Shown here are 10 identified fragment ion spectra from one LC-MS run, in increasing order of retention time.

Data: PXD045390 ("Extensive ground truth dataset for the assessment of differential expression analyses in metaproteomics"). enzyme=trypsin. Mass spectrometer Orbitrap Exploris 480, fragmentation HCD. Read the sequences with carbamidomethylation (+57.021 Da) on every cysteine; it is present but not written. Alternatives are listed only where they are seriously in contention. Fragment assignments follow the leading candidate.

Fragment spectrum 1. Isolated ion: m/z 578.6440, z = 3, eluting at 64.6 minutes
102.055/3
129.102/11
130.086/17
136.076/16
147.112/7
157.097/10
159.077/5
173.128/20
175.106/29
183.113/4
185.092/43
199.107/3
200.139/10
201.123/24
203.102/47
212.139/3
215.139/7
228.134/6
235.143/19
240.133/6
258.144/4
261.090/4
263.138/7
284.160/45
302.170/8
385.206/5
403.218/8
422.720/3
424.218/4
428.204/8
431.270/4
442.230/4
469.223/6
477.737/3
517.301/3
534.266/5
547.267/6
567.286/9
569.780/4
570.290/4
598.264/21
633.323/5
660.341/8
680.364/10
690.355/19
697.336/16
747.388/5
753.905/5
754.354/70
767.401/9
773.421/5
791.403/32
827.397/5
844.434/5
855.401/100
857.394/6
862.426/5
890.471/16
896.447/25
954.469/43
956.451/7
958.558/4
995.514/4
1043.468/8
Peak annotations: [(129.102, "y1-H2O"), (130.086, "y1-NH3"), (136.076, "immonium Y"), (147.112, "y1"), (200.139, "a2"), (228.134, "b2"), (422.720, "b7-H2O^2+"), (431.270, "y3"), (660.341, "y5"), (753.905, "y12^2+"), (773.421, "y6"), (844.434, "b7-H2O"), (862.426, "b7")]
Candidate peptides:
1) NLLKYDDVLNDQRK, probable
PTMs: none; Mass error: -0.4 ppm; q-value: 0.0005; Neutral mass: 1732.910 Da

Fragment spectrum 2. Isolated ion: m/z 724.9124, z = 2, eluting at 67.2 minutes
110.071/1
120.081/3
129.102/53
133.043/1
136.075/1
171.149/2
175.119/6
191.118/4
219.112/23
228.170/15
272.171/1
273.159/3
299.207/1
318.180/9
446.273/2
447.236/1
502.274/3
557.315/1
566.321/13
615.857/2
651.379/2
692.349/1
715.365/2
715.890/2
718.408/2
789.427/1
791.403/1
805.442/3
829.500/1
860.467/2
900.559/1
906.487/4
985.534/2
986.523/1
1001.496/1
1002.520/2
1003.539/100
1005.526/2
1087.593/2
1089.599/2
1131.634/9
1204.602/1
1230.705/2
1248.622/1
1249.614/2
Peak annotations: [(120.081, "immonium F"), (175.119, "y1"), (191.118, "a2"), (219.112, "b2"), (228.170, "int(VK)"), (299.207, "int(AVK)"), (318.180, "b3"), (446.273, "b4"), (502.274, "y9^2+"), (557.315, "y10-H2O^2+"), (566.321, "y10^2+"), (615.857, "y11^2+"), (651.379, "y12^2+"), (718.408, "y6"), (805.442, "y7"), (906.487, "y8"), (985.534, "y9-H2O"), (1003.539, "y9"), (1131.634, "y10"), (1230.705, "y11")]
Candidate peptides:
1) FAVKPTSSILTER, secure
PTMs: none; Mass error: +4.7 ppm; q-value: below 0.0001; Neutral mass: 1447.810 Da

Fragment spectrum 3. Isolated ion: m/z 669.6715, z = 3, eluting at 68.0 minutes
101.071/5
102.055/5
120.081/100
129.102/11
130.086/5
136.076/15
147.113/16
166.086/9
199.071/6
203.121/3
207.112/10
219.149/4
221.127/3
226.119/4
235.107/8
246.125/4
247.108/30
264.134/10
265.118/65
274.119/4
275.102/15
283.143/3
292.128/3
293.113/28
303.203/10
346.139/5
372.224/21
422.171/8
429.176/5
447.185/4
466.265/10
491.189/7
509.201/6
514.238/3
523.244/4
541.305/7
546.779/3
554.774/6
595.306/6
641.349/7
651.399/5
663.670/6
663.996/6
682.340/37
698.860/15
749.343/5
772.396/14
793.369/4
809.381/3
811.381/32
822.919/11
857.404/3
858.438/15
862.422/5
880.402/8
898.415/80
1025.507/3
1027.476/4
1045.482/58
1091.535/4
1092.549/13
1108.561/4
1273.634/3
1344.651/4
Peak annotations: [(101.071, "a1"), (102.055, "immonium E"), (120.081, "immonium F"), (129.102, "y1-H2O"), (130.086, "y1-NH3"), (136.076, "immonium Y"), (147.113, "y1"), (226.119, "int(PGA)"), (264.134, "a2"), (274.119, "b2-H2O"), (275.102, "b2-NH3"), (292.128, "b2"), (346.139, "b3-NH3"), (372.224, "y4"), (447.185, "b4-NH3"), (541.305, "y11^2+"), (641.349, "y13^2+"), (663.670, "p-H2O^3+"), (663.996, "p-NH3^3+"), (698.860, "y14^2+"), (772.396, "y15^2+"), (809.381, "b15-H2O^2+"), (822.919, "y16^2+"), (858.438, "y17^2+")]
Candidate peptides:
1) QYATFDAEARPSNALPGAK, probable
PTMs: none; Mass error: +3.4 ppm; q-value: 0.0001; Neutral mass: 2005.993 Da
Probably mixed in: EYFSESEYGVK [z=2] - b2 293.113, y3 303.203, y4 466.265, y5 595.306, y6 682.340, y7 811.381, y8 898.415, y9 1045.482

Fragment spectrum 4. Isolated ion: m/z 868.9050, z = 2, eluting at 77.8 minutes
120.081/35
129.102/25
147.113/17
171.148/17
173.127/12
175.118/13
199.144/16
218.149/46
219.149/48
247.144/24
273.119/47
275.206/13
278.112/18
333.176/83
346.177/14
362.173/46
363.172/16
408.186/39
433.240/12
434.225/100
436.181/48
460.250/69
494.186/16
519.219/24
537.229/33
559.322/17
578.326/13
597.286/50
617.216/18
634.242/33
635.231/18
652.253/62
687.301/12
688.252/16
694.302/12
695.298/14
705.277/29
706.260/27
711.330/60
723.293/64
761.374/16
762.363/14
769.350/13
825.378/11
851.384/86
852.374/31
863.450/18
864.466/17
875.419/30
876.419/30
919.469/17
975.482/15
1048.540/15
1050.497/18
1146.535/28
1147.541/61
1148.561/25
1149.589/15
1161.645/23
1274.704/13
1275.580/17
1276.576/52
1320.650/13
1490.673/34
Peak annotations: [(120.081, "immonium F"), (175.118, "y1"), (219.149, "a2"), (247.144, "b2"), (362.173, "b3"), (460.250, "y4"), (559.322, "y5"), (761.374, "y7"), (875.419, "y8"), (876.419, "y8 iso1"), (1146.535, "y11"), (1147.541, "y11 iso1"), (1275.580, "y12"), (1276.576, "b12")]
Candidate peptides:
1) FVDVEGDVNSDVPSTR with an M+1 precursor, probable
PTMs: none; Neutral mass: 1735.795 Da (M+1 peak)

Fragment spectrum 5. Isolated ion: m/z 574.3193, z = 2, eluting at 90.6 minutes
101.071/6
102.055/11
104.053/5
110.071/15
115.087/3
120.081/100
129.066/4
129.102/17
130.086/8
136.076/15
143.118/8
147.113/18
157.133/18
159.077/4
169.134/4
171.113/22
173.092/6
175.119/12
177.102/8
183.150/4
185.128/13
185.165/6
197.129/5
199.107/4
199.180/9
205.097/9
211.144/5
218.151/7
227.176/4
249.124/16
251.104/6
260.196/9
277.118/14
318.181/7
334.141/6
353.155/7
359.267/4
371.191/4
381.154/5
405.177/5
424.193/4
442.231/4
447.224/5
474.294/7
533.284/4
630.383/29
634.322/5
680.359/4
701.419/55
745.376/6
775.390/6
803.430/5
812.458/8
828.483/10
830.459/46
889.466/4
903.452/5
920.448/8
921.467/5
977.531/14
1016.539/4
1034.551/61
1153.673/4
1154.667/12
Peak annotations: [(101.071, "int(AG-CO)"), (102.055, "immonium E"), (120.081, "immonium F"), (129.066, "int(AG)"), (129.102, "y1-H2O"), (130.086, "y1-NH3"), (143.118, "a2"), (147.113, "y1"), (171.113, "b2"), (177.102, "int(GF-CO)"), (205.097, "int(GF)"), (249.124, "int(FE-CO)"), (260.196, "y2"), (277.118, "int(FE)"), (318.181, "b3"), (334.141, "int(GFE)"), (359.267, "y3"), (371.191, "int(GVDV)"), (405.177, "int(GFEA)"), (447.224, "b4"), (474.294, "y4"), (630.383, "y6"), (701.419, "y7"), (812.458, "y8-H2O"), (830.459, "y8"), (977.531, "y9"), (1016.539, "y10-H2O"), (1034.551, "y10")]
Candidate peptides:
1) IGFEAGVDVIK, secure
PTMs: none; Mass error: -3.9 ppm; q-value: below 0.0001; Neutral mass: 1146.624 Da

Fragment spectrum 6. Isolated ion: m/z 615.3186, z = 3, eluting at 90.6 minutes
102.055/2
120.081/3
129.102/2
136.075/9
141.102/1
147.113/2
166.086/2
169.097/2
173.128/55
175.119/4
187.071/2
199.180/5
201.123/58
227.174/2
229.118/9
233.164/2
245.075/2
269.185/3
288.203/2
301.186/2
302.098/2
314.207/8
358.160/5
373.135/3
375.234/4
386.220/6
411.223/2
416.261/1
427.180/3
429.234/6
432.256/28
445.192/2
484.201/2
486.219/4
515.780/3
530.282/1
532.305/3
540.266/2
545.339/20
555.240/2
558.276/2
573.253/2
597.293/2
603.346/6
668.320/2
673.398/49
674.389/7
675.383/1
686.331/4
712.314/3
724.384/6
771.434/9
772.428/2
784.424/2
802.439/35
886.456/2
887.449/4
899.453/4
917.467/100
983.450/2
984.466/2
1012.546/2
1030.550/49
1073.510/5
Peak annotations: [(129.102, "y1-H2O"), (136.075, "immonium Y"), (147.113, "y1"), (386.220, "y9^2+"), (532.305, "y6"), (603.346, "y7"), (674.389, "y8"), (724.384, "b7"), (771.434, "y9"), (886.456, "y10"), (887.449, "b8"), (1073.510, "b10")]
Candidate peptides:
1) IPIVADDYADPAAGTGAVK, probable
PTMs: none; Mass error: -1.3 ppm; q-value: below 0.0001; Neutral mass: 1842.934 Da
Probably mixed in: SLIDEGAIGSLR [z=2] - y1 175.119, b2 201.123, y2 288.203, b3 314.207, y3 375.234, b4 429.234, y4 432.256, y5 545.339, b5 558.276, y7 673.398, b7 686.331, y8 802.439, y9 917.467, y10 1030.550

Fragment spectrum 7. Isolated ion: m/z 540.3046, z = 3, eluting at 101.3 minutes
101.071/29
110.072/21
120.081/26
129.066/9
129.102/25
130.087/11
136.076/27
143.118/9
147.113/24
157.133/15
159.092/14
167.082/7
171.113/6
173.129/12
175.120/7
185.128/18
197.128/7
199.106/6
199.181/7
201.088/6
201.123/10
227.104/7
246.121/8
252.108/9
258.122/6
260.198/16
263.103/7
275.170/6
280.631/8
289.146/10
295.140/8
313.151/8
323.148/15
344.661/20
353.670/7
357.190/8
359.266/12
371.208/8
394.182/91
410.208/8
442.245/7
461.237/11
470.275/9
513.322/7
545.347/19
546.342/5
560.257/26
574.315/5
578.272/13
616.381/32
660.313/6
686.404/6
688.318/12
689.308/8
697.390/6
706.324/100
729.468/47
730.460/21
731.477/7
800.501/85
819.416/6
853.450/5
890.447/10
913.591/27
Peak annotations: [(101.071, "immonium Q"), (110.072, "immonium H"), (129.102, "y1-H2O"), (130.087, "y1-NH3"), (147.113, "y1"), (157.133, "int(IA-CO)"), (159.092, "immonium W"), (185.128, "int(IA)"), (246.121, "b5^2+"), (252.108, "b2"), (258.122, "int(AW)"), (260.198, "y2"), (280.631, "b6-H2O^2+"), (295.140, "int(PSQ-H2O)"), (313.151, "int(PSQ)"), (323.148, "b3"), (344.661, "b7-H2O^2+"), (353.670, "b7^2+"), (357.190, "int(AWV)"), (359.266, "y3"), (371.208, "int(LAW)"), (394.182, "b4"), (410.208, "b8^2+"), (442.245, "int(ALAW)"), (470.275, "int(LAWV)"), (545.347, "y4"), (560.257, "b6-H2O"), (578.272, "b6"), (616.381, "y5"), (688.318, "b7-H2O"), (689.308, "b7-NH3"), (706.324, "b7"), (729.468, "y6"), (800.501, "y7"), (819.416, "b8"), (890.447, "b9"), (913.591, "y8")]
Candidate peptides:
1) HNAAPSQIALAWVLK, secure
PTMs: none; Mass error: -4.4 ppm; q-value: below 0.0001; Neutral mass: 1617.892 Da

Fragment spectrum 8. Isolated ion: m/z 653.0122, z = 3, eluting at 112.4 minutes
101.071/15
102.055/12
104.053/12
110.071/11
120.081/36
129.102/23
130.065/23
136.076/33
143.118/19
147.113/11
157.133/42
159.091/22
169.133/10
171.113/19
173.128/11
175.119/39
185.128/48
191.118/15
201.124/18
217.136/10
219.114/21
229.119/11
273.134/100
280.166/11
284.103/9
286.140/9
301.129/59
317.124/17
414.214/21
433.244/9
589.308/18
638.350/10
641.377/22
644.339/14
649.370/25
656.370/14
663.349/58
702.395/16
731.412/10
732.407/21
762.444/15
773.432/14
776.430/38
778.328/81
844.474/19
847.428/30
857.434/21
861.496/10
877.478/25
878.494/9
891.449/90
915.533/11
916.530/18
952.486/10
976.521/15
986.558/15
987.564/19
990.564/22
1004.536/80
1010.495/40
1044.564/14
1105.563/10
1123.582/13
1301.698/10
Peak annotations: [(102.055, "immonium E"), (143.118, "a2"), (171.113, "b2"), (175.119, "y1"), (638.350, "b7-H2O"), (656.370, "b7"), (778.328, "y7"), (1105.563, "y10")]
Candidate peptides:
1) GLTAEALPVTILGENSESR, probable
PTMs: none; Mass error: -0.8 ppm; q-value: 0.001; Neutral mass: 1956.015 Da

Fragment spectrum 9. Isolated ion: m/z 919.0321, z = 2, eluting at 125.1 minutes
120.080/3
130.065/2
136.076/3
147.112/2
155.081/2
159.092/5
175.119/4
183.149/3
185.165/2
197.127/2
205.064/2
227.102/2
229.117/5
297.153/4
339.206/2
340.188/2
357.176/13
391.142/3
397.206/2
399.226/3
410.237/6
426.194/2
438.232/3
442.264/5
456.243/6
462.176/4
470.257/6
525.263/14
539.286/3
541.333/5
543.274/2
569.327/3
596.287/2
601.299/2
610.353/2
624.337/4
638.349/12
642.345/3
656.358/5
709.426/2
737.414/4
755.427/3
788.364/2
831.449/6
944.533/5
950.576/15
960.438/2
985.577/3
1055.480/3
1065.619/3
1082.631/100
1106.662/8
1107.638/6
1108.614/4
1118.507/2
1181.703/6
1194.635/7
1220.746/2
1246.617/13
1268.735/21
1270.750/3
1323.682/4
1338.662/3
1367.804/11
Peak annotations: [(120.080, "immonium F"), (155.081, "int(GP)"), (175.119, "y1"), (197.127, "int(VP)"), (229.117, "int(ID)"), (357.176, "b4"), (442.264, "a5"), (470.257, "b5"), (541.333, "a6"), (569.327, "b6"), (638.349, "b7-H2O"), (656.358, "b7"), (737.414, "b8-H2O"), (755.427, "b8"), (985.577, "y9"), (1082.631, "y10"), (1181.703, "y11"), (1268.735, "y12"), (1367.804, "y13")]
Candidate peptides:
1) AGIDIVSVPPSLLGPVFR, probable
PTMs: none; Mass error: -0.7 ppm; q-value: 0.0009; Neutral mass: 1836.050 Da
Probably mixed in: DMGPIESYLSIDEVIR [z=2] - y7 831.449, y8 944.533, y10 1194.635, y11 1323.682

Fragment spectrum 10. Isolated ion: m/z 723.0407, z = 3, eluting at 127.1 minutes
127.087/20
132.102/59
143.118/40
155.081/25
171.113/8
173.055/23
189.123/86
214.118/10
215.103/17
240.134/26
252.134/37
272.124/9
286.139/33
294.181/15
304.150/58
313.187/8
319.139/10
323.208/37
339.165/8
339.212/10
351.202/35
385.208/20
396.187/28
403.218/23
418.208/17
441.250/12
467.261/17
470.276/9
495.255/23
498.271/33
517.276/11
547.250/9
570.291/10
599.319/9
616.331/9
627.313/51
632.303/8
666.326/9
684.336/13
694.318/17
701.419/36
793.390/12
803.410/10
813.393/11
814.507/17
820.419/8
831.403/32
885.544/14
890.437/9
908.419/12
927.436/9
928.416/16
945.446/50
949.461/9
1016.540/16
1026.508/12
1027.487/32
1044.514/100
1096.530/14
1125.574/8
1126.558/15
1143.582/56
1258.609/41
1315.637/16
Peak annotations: [(339.165, "b3"), (396.187, "b4"), (467.261, "a5"), (495.255, "b5"), (701.419, "y7"), (814.507, "y8"), (885.544, "y9"), (890.437, "b9-NH3")]
Candidate peptides:
1) [Gln->pyro-Glu]-QINGVIGQNDEMALGAIEAIK, probable
PTMs: cyclisation to pyroglutamate on the N-terminus; Mass error: +0.6 ppm; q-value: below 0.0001; Neutral mass: 2166.100 Da
Probably mixed in: GPPVFEGFNVVDGI [z=2] - y1 132.102, b2 155.081, y2 189.123, b3 252.134, y3 304.150, b4 351.202, y4 403.218, b5 498.271, y6 616.331, b6 627.313, b7 684.336, y8 820.419, b8 831.403, b9 945.446, y9 949.461, b10 1044.514, y10 1096.530, b11 1143.582, b12 1258.609, b13 1315.637